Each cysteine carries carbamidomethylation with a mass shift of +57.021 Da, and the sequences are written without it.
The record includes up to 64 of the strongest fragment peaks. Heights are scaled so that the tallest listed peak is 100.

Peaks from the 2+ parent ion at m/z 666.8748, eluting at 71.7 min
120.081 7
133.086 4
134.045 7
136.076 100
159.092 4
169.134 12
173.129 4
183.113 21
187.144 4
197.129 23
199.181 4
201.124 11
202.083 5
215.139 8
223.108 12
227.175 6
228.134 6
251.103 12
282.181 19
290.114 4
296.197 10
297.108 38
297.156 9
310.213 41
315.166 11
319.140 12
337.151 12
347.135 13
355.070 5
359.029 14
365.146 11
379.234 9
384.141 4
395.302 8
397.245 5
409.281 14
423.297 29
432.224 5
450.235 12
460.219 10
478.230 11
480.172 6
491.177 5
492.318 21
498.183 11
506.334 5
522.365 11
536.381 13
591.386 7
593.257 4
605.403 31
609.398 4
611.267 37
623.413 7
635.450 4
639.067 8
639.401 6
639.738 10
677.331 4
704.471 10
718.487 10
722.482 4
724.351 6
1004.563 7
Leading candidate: VTVPVLLLGGSYD
Reliability: very high
Modified residues: none | Chemical formula: C62H101N13O19 | Calculated mass: 1331.7337 Da | Error: +1.0 ppm | Intensity explained: 57% | Cleavages seen: 8 of 12 | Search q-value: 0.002 | Protein: Slr1506 protein (slr1506, P73946) | Measured neutral mass: 1331.735 Da | Order not fixed by the main ion series: V1-T2, V3-P4, V5-L6
Labelled peaks:
134.045 y1+ +D
297.108 y2+ +Y
384.141 y3+ +S
498.183 y5+ +GG
611.267 y6+ +L
724.351 y7+ +L
201.124 b2+ +VT
397.245 b4+ +VP
609.398 b6+ +VL
722.482 b7+ +L
480.172 y5-H2O+
593.257 y6-H2O+
183.113 b2-H2O+
282.181 b3-H2O+
379.234 b4-H2O+
591.386 b6-H2O+
704.471 b7-H2O+
173.129 a2+
202.083 internal-GGS
228.134 internal-LGG
296.197 internal-VPV
310.213 internal-PVL
315.166 internal-LGGS
365.146 internal-GGSY
409.281 internal-VPVL
423.297 internal-PVLL
536.381 internal-PVLLL
136.076 imm(Y)

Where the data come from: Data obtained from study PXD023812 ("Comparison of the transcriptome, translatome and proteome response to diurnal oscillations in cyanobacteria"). Source species: Synechocystis sp. PCC 6803 substr. GT-I. The sample: strain: PCC 6803 substrain GT-I; material: cells; medium: BG-11; setting: turbidostat photobioreactor, artificial day-night light regime, 7% CO2. Digestion: trypsin. Tandem mass spectra were obtained on Q Exactive HF by means of HCD fragmentation.